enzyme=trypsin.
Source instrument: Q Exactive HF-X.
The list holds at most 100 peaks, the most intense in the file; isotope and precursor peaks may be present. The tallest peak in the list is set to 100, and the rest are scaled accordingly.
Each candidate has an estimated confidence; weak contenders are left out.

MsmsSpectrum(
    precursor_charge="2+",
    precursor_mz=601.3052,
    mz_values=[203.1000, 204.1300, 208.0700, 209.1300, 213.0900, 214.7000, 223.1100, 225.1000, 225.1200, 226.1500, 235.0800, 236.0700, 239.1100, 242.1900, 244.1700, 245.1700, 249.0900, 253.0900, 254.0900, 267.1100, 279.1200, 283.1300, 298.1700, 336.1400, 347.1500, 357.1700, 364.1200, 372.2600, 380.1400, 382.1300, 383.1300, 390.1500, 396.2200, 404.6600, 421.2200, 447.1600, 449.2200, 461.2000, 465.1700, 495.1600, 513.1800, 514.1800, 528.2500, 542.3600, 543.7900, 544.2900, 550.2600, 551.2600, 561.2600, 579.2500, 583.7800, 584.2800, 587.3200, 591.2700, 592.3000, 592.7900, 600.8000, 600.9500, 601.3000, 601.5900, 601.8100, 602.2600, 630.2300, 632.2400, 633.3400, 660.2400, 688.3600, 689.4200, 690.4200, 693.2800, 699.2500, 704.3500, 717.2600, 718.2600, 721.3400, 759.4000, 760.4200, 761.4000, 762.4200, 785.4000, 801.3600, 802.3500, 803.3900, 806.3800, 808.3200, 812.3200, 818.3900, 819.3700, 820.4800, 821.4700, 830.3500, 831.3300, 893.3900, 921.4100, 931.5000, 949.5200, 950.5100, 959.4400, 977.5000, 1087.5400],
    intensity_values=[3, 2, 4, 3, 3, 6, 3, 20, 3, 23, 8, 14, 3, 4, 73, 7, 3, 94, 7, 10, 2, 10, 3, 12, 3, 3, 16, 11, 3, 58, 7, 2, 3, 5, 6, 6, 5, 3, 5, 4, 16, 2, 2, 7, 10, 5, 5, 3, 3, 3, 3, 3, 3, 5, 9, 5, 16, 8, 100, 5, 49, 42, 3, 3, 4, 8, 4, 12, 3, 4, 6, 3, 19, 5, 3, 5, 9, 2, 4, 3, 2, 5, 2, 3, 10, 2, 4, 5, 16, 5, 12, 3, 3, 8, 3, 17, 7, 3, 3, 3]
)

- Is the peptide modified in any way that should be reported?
  No.

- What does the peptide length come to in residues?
  The peptide has 10 residues.

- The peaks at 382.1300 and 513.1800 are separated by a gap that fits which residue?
  The observed gap, 131.0500, agrees with the residue mass of methionine (M), 131.0405.

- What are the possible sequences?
  1. DHEMFGLKPK - 0.99

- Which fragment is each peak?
  p(2+) 601.3000, b(2) 253.0900, y(2) 244.1700, b(3) 382.1300, a(2) 225.1000, b(6) 717.2600, y(8) 949.5200, b(4) 513.1800, y(7) 820.4800, b(3)-H2O 364.1200, b(7) 830.3500, y(6) 689.4200, y(3) 372.2600, y(9)(2+) 543.7900, int(HE) 267.1100, p-H2O(2+) 592.3000, b(2)-H2O 235.0800, b(5) 660.2400, y(5) 542.3600, b(3) 13C 383.1300, b(6)-H2O 699.2500, p-NH3(2+) 592.7900, b(6) 13C 718.2600, a(7) 802.3500, y(9)(2+) 13C 544.2900, int(MFGL) 449.2200, b(4)-H2O 495.1600, y(6) 13C 690.4200, y(8)-H2O 931.5000, b(4) 13C 514.1800, b(9)(2+) 528.2500

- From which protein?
  Flavin-containing monooxygenase 5 (Fmo5, Q8K4C0), residues 266 to 275.

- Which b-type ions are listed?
  b2, b3, b4, b5, b6, b7 and b9.

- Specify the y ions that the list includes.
  y2, y3, y5, y6, y7, y8 and y9.